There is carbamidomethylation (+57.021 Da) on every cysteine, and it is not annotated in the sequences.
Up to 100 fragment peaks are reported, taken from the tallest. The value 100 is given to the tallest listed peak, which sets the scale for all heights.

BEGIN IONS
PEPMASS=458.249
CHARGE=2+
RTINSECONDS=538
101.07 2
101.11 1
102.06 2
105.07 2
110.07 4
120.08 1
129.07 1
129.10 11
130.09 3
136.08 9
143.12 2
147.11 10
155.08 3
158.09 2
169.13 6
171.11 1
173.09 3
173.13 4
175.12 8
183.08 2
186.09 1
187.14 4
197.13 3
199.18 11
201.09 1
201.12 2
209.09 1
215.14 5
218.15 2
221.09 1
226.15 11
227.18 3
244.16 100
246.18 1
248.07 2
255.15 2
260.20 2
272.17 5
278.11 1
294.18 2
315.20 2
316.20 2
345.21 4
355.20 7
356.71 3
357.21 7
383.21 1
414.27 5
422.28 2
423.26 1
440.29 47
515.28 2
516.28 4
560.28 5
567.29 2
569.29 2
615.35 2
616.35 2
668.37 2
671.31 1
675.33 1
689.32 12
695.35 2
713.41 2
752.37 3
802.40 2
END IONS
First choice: LLESNSPR
Confidence in the match: 0.90
Modified residues: none; Formula: C38H66N12O14; Calculated monoisotopic mass: 914.4821 Da; Bond coverage: 5 of 7; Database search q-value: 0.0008; Measured neutral mass: 914.483 Da; Order not shown by the fragments: S4-S6
Identified fragments:
* 175.12 = y1
* 272.17 = y2
* 560.28 = y5
* 689.32 = y6
* 802.40 = y7
* 227.18 = b2
* 158.09 = y1-NH3
* 255.15 = y2-NH3
* 671.31 = y6-H2O
* 199.18 = a2
* 102.06 = immonium E

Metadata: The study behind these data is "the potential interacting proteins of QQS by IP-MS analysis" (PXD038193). Source organism: Arabidopsis thaliana. The sample: material: anthers; time: flower stage 12-15; genotype: wild type; extract: anti-FLAG immunoprecipitation. Digestion of the proteins employed trypsin. Spectra were recorded on LTQ using HCD fragmentation.